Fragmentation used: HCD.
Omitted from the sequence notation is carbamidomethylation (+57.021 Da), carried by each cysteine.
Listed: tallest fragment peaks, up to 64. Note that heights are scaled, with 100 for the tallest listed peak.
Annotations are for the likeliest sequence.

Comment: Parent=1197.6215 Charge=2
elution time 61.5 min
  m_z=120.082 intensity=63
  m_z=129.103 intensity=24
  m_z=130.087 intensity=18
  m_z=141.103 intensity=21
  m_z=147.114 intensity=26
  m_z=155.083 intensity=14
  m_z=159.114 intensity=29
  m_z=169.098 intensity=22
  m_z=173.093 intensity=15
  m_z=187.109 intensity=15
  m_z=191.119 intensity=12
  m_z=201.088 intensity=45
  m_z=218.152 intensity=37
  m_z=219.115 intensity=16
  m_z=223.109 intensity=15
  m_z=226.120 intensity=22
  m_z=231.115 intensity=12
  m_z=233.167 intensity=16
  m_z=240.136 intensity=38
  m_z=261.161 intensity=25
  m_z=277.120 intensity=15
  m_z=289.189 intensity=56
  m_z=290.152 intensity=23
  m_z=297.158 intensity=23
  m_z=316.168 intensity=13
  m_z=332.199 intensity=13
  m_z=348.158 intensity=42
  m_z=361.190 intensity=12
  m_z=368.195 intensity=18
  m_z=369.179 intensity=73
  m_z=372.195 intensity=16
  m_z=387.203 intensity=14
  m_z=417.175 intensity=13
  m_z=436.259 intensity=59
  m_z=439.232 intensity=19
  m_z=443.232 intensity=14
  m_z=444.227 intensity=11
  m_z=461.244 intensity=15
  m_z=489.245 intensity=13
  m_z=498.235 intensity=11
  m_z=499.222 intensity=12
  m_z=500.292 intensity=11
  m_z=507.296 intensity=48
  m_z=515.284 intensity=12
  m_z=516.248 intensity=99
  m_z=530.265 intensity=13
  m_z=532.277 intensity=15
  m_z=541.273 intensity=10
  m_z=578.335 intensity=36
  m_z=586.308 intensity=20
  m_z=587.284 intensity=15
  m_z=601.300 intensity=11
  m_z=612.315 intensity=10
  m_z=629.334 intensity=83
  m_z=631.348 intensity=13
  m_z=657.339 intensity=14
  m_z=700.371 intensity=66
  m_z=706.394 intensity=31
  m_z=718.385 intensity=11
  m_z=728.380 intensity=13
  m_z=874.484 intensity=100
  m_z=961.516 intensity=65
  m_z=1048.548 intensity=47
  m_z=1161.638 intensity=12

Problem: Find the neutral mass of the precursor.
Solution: It is 2393.228 Da, since (m/z − 1.00728) × 2 gives that value.

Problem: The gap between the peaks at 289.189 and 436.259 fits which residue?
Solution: The two peaks differ by 147.070; this matches phenylalanine (F), residue mass 147.068.

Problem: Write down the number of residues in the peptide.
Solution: A total of 25 residues.

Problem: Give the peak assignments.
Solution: 147.114 is y1 +K; 218.152 is y2 +A; 289.189 is y3 +A; 436.259 is y4 +F; 507.296 is y5 +A; 578.335 is y6 +A; 706.394 is y8 +GA; 874.484 is y10 +PA; 961.516 is y11 +S; 1048.548 is y12 +S; 1161.638 is y13 +L; 187.109 is b2 +SV; 718.385 is b7; 129.103 is y1-H2O; 130.087 is y1-NH3; 169.098 is b2-H2O; 240.136 is b3-H2O; 369.179 is b4-H2O; 516.248 is b5-H2O; 629.334 is b6-H2O; 700.371 is b7-H2O; 159.114 is a2; 155.083 is int. TA-H2O; 173.093 is int. TA; 191.119 is int. AF-CO; 201.088 is int. AE; 219.115 is int. AF; 226.120 is int. PAG; 233.167 is int. FL-CO; 261.161 is int. FL; 277.120 is int. EF; 290.152 is int. AAF; 297.158 is int. PAGA; 332.199 is int. FLA; 348.158 is int. AEF; 361.190 is int. AAAF; 368.195 is int. PAGAA; 439.232 is int. PAGAAA; 461.244 is int. AEFL; 120.082 is Imm-F

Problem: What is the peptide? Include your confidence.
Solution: SVAEFLAVTAEDLSSPAGAAAFAAK, probability 0.99

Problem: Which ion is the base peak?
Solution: Ion y10 is the peak at m/z 874.484: the last 10 residues (PAGAAAFAAK), charge 1+.

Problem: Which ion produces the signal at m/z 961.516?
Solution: m/z 961.516 is assigned as y11, that is, the last 11 residues (SPAGAAAFAAK), charge 1+.